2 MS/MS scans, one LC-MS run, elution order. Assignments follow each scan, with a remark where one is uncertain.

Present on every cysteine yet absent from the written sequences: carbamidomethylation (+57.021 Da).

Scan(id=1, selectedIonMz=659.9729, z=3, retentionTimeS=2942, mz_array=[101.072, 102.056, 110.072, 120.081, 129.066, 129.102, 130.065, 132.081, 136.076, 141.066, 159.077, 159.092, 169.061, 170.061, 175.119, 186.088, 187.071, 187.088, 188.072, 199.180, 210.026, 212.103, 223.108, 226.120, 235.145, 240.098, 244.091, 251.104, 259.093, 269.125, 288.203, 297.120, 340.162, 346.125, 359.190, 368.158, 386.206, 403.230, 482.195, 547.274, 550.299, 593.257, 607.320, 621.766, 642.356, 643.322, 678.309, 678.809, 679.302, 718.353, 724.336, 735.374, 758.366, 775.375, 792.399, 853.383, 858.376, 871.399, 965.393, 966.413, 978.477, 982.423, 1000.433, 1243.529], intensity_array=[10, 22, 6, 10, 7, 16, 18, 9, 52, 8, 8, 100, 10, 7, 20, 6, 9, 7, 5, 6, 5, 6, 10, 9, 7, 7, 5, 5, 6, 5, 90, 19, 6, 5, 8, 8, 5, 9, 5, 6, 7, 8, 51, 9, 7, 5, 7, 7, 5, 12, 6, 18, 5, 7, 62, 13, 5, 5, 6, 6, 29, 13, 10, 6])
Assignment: no confident match

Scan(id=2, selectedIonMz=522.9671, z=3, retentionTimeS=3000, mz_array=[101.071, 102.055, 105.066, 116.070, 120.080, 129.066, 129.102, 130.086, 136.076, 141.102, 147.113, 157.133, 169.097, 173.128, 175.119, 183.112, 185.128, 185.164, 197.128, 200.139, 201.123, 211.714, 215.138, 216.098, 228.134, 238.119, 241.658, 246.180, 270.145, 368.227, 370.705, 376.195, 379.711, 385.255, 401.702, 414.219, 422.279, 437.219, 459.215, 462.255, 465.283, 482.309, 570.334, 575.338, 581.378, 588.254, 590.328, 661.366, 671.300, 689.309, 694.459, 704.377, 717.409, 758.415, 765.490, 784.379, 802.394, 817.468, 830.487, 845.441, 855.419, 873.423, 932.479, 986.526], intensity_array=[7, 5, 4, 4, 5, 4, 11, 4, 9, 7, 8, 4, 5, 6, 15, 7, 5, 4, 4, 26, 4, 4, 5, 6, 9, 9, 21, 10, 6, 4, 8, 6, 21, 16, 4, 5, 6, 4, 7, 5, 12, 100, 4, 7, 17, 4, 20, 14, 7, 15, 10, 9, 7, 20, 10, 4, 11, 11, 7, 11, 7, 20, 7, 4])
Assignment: ASGKDETIALVPPVR(me)
Match confidence: 35%
Peak assignments: {"385.255": "y3", "482.309": "y4", "241.658": "y4^2", "581.378": "y5", "694.459": "y6", "765.490": "y7", "216.098": "b3", "459.215": "b5", "689.309": "b7", "802.394": "b8", "401.702": "b8^2", "873.423": "b9", "437.219": "b9^2", "368.227": "y3-NH3", "465.283": "y4-NH3", "671.300": "b7-H2O", "784.379": "b8-H2O", "855.419": "b9-H2O", "845.441": "a9", "157.133": "int. IA-CO", "185.128": "int. IA", "197.128": "int. VP", "215.138": "int. TI", "102.055": "imm E"}

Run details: Proteins were cut into peptides with trypsin.